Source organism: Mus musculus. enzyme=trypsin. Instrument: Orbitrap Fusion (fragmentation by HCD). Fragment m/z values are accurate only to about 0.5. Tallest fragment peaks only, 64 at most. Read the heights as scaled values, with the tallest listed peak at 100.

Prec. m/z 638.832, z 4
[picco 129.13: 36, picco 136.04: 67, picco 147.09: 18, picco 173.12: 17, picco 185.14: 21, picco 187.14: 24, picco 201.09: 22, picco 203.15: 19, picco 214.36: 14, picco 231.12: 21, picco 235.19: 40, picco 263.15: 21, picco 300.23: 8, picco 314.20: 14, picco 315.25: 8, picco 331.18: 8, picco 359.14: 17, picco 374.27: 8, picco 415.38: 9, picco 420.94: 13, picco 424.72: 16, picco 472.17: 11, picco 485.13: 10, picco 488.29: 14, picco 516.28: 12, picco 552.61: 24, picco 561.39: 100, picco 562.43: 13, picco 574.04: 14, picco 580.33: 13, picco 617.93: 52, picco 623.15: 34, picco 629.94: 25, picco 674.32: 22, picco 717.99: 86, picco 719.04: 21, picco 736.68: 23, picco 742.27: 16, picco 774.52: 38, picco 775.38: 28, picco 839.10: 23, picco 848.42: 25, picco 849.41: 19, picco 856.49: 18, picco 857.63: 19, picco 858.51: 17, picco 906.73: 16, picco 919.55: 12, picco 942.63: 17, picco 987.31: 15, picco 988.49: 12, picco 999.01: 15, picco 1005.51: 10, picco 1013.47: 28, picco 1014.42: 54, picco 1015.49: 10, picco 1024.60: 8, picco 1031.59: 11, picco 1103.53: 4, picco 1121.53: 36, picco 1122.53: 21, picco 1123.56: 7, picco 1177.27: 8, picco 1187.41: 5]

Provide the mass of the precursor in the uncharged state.
Neutral mass: 2551.299 Da; formula: (m/z − 1.00728) × 4.

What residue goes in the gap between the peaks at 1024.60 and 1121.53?
Here the gap is 96.93, a match for proline (P) with its residue mass of 97.05.

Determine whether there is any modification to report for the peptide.
None to report.

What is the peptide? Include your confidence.
TEQLTDSTEISLLPSDIDRYKK
Est. probability: 0.99

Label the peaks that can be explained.
- y1-H2O, 129.13
- imm. Y, 136.04
- y1, 147.09
- a2, 203.15
- b2, 231.12
- a3, 331.18
- b3, 359.14
- b4, 472.17
- y9 2+, 561.39
- y10 2+, 617.93
- y11 2+, 674.32
- y12 2+, 717.99
- y13 2+, 774.52
- y14 2+, 839.10
- a8, 848.42
- y7-H2O, 919.55
- b9, 1005.51
- y8, 1024.60
- y9-H2O, 1103.53
- y9, 1121.53
- y9 M+1, 1122.53
- b11-H2O, 1187.41

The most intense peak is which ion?
m/z 561.39: y9 2+, the last 9 residues (PSDIDRYKK), charge 2+.

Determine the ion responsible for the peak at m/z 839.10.
m/z 839.10 is labelled y14 2+, which refers to the last 14 residues (EISLLPSDIDRYKK), charge 2+.